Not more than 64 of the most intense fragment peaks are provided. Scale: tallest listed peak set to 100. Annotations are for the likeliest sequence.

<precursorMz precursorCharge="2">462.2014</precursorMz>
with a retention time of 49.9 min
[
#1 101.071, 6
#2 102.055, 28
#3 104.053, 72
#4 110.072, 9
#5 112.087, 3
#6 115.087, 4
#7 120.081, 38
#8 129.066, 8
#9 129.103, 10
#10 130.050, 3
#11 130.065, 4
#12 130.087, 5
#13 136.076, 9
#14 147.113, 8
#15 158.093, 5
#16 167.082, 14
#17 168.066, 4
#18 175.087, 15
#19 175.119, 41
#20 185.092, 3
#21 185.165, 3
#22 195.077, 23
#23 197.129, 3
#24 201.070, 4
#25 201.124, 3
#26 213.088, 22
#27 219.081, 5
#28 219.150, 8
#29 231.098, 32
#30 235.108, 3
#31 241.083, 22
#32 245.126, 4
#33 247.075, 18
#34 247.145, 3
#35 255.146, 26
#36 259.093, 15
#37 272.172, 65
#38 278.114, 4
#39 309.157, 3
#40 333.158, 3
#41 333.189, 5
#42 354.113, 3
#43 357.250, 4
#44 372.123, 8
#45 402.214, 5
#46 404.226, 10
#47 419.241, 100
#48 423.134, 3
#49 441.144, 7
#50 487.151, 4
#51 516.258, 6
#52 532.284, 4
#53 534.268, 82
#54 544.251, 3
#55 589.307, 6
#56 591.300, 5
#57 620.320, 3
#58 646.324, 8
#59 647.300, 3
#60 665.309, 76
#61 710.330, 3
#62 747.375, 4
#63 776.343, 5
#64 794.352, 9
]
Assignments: y(1) +R at 175.12; y(2) +P at 272.17; y(3) +F at 419.24; y(4) +D at 534.27; y(5) +M at 665.31; y(5)(2+) at 333.16; y(6) +E at 794.35; b(2) +EE at 259.09; y(1)-NH3 at 158.09; y(2)-NH3 at 255.15; y(3)-NH3 at 402.21; y(4)-H2O at 516.26; y(5)-H2O at 647.30; y(6)-H2O at 776.34; b(2)-H2O at 241.08; b(3)-H2O at 372.12; b(4)-H2O at 487.15; a(1) at 102.06; a(2) at 231.10; MD-CO internal at 219.08; MD internal at 247.08; imm M at 104.05; imm R-NH3 at 112.09; imm F at 120.08
Plausible peptides:
1. EEMDFPR	confident
Modifications: none
Monoisotopic mass: 922.3855 Da
Neutral mass: 922.388 Da

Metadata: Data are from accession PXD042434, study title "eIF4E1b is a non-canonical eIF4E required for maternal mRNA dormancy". Taxon: Danio rerio. Protein cleavage by trypsin. Fragment ions were generated by HCD.